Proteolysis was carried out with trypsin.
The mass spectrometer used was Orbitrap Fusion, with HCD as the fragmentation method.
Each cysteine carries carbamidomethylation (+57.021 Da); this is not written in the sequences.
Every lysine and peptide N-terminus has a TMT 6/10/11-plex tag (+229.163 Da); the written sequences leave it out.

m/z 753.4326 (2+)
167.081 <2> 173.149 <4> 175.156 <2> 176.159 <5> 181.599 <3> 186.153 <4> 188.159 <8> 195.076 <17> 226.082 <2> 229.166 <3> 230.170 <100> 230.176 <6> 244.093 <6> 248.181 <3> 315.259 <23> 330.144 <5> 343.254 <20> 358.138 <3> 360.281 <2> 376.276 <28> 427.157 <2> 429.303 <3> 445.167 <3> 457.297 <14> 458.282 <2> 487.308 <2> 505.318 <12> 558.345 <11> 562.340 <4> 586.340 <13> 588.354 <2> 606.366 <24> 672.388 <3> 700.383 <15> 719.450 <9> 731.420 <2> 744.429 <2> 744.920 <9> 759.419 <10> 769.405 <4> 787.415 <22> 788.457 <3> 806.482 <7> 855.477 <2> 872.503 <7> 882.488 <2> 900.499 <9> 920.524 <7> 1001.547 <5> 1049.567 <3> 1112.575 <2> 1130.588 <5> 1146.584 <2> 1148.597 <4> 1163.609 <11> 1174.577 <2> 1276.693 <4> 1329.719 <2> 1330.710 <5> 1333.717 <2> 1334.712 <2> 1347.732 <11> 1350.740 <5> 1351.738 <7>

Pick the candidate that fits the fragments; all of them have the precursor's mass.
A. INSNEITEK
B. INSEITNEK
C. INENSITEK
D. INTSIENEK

Answer: C, INENSITEK. Count of matched b and y ions: 12 for A, 8 for B, 16 for C and 9 for D.

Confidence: 99%
Fragment assignments: y1 (376.276) | y2 (505.318) | y3 (606.366) | y4 (719.450) | y5 (806.482) | y6 (920.524) | y7 (1049.567) | y8 (1163.609) | b1 (343.254) | b2 (457.297) | b3 (586.340) | b4 (700.383) | b5 (787.415) | b6 (900.499) | b7 (1001.547) | b8 (1130.588) | y2-H2O (487.308) | y3-H2O (588.354) | y8-NH3 (1146.584) | b5-H2O (769.405) | b6-H2O (882.488) | b8-H2O (1112.575) | a1 (315.259) | a2 (429.303) | a3 (558.345) | a4 (672.388) | a5 (759.419) | a6 (872.503) | precursor-H2O^2 (744.429) | precursor-NH3^2 (744.920) | int. NE-H2O (226.082) | int. NE (244.093) | int. NEN (358.138) | int. NENS (445.167) | cleaved tag (230.170)